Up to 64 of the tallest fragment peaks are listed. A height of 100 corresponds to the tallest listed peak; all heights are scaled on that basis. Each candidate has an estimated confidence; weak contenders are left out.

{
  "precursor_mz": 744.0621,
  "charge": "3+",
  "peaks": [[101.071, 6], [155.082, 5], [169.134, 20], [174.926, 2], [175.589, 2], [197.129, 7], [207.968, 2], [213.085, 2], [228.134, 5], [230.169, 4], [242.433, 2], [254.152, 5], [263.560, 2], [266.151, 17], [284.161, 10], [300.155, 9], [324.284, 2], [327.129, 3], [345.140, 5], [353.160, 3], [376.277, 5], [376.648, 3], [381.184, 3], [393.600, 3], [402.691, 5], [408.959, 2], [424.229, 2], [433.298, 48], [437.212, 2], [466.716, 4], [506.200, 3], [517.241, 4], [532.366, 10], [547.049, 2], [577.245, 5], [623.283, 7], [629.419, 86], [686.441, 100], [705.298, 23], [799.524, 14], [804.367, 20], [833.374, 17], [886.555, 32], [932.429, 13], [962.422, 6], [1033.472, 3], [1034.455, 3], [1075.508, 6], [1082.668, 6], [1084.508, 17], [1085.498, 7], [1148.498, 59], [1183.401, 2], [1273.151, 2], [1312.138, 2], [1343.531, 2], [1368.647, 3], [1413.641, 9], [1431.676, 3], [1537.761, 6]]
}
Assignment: RM[Oxidation]SDAQVQTDPVSIGPVGK[TMT6plex] (confident)
Molecular formula: C91[13C]4H161N26[15N]O32S
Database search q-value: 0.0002
Protein match: Breast carcinoma-amplified sequence 1 homolog (Bcas1, Q80YN3)
Protein positions: 613-631
Observed mass: 2229.164 Da
Order taken from the database: R1-D4
What each peak is:
376.277: y1
433.298: y2
532.366: y3
629.419: y4
686.441: y5
799.524: y6
886.555: y7
1082.668: y9
506.200: b4
577.245: b5
705.298: b6
804.367: b7
402.691: b7++
932.429: b8
466.716: b8++
1033.472: b9
517.241: b9++
1148.498: b10
623.283: b11++
1084.508: b10-CH4SO
1413.641: b13-H2O
1537.761: b15-CH4SO
155.082: int. GP
169.134: int. PV-CO
197.129: int. PV
213.085: int. DP
228.134: int. QV
254.152: int. GPV
266.151: int. PVS-H2O
284.161: int. PVS
327.129: int. QTD-H2O
345.140: int. QTD
101.071: imm(Q)
230.169: intact tag

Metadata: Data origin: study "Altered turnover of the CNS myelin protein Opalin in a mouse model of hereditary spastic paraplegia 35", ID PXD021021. The specimen is from Mus musculus. Peptides were produced with trypsin as the protease. Spectra were acquired on LTQ Orbitrap Velos. The peak lists were processed by MaxQuant, which moves fragments of known charge to their 1+ m/z.